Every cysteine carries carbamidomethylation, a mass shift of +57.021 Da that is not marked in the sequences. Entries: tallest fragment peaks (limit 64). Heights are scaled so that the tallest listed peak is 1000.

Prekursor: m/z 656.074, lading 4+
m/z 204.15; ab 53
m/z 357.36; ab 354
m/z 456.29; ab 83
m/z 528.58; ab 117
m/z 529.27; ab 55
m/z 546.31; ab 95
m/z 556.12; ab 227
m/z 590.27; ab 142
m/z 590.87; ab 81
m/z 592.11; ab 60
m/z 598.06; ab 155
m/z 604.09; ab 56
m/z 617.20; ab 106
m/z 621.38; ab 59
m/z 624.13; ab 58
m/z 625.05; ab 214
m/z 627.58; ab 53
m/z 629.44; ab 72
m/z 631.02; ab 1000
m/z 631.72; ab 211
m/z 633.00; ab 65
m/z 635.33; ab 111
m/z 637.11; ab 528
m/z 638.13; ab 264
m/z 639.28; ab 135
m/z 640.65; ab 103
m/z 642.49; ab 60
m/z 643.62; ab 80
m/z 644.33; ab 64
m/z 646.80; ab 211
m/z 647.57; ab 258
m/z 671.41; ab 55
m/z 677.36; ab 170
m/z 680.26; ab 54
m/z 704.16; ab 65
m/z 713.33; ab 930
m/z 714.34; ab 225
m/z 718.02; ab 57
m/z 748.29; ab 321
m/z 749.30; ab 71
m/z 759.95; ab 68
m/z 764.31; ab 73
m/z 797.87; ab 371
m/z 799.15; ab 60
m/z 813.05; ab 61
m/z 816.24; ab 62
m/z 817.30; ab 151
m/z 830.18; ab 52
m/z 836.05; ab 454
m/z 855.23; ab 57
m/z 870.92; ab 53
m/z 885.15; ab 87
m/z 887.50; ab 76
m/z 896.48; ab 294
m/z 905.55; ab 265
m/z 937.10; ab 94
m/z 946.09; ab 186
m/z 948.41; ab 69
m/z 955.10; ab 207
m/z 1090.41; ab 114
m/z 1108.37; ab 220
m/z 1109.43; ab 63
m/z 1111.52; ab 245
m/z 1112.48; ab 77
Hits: {"EIVGHGEIPYYTDSFTVPCPAIR": 0.90}
PTMs: only the fixed ones
Molecular formula: C119H177N29O36S
Share of listed intensity explained: 30%
Annotation: 357.36 (y6 2+) | 456.29 (y4) | 631.72 (y11 2+) | 671.41 (b12-H2O 2+) | 680.26 (b12 2+) | 713.33 (y6) | 714.34 (y6 isotope) | 817.30 (b8-H2O) | 855.23 (b15 2+) | 885.15 (y15-H2O 2+) | 896.48 (y8-NH3 or b16-H2O 2+) | 905.55 (b16 2+) | 946.09 (b17-H2O 2+) | 955.10 (b17 2+)

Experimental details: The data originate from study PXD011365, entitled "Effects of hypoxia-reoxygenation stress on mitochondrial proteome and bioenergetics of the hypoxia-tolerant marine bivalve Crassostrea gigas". The material is from Magallana gigas. Sample details: material: gill mitochondria; extract: phosphoprotein-enriched mitochondrial proteins. The peptides result from digestion with trypsin. Fragment tolerance: 0.5 m/z.